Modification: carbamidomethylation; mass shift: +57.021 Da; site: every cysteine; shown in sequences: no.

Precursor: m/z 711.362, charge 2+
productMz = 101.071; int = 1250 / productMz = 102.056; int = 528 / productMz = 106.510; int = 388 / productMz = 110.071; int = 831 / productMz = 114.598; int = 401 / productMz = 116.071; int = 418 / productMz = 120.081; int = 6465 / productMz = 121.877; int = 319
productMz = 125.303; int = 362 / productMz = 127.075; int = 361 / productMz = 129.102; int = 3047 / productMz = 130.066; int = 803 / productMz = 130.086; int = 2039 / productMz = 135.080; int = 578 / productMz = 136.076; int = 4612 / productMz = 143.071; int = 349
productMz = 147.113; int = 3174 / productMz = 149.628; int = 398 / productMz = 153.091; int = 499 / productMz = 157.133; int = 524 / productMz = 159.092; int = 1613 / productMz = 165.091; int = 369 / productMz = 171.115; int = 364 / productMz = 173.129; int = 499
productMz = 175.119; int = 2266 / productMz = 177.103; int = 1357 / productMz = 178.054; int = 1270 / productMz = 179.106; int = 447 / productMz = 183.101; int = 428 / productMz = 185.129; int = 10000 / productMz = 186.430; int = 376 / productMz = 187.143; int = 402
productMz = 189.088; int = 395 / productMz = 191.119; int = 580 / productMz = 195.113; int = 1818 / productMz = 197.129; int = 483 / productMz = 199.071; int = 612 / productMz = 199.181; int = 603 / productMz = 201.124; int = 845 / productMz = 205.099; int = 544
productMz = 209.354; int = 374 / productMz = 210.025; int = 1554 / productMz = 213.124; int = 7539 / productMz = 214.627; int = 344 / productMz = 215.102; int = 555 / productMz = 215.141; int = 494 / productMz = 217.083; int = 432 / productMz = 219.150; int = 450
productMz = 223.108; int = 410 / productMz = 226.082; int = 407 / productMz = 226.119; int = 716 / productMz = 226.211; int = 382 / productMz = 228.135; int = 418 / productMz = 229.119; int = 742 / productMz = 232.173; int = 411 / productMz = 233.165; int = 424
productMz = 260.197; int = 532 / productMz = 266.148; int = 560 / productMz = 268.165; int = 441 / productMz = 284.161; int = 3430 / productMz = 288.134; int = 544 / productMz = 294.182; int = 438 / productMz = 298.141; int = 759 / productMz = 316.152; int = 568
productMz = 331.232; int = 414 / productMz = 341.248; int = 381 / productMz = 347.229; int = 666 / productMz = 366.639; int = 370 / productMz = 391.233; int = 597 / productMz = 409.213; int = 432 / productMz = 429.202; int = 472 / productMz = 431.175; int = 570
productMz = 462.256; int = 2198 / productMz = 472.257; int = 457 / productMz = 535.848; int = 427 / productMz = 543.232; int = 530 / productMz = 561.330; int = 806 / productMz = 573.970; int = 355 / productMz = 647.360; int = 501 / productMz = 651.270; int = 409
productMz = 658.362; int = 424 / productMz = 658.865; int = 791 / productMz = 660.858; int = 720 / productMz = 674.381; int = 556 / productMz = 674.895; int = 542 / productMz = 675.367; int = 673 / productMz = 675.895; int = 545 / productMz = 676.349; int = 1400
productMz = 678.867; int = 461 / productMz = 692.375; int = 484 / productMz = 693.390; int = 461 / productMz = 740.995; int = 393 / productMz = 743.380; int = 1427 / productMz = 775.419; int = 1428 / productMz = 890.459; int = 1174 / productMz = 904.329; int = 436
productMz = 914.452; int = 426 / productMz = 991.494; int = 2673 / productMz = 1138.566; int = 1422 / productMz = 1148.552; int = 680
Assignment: [+42.0106]-GLAFTDVDVDSIK
Confidence: very high
Mods: acetylation on the N-terminus | Chemical formula: C63H100N14O23 | Explained intensity: 54% | Backbone bonds with an ion: 10 of 12 | Protein: Fibronectin (FN1, P02751) | Location: 1728-1740 | Protein's organism: Homo sapiens | Precursor neutral mass: 1420.709 Da | Order taken from the database: G1-L2, T5-D6
Explained peaks: 147.11 = y1 | 260.20 = y2 | 347.23 = y3 | 462.26 = y4 | 561.33 = y5 | 676.35 = y6 | 775.42 = y7 | 991.49 = y9 | 1138.57 = y10 | 213.12 = b2 | 284.16 = b3 | 129.10 = y1-H2O | 130.09 = y1-NH3 | 195.11 = b2-H2O | 266.15 = b3-H2O | 185.13 = a2 | 173.13 = internal SI-CO | 189.09 = internal TD-CO | 199.07 = internal TD-H2O | 201.12 = internal SI | 215.10 = internal DV | 217.08 = internal TD | 298.14 = internal TDV-H2O | 316.15 = internal TDV | 429.20 = internal DVDV | 431.18 = internal TDVD | 120.08 = imm(F)

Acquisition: The sample analysed here came from Homo sapiens. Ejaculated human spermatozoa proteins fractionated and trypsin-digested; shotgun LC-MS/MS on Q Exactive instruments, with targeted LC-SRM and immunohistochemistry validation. Recorded for this sample: material: ejaculated spermatozoa. The digestion used trypsin. Precursor fragmentation: HCD.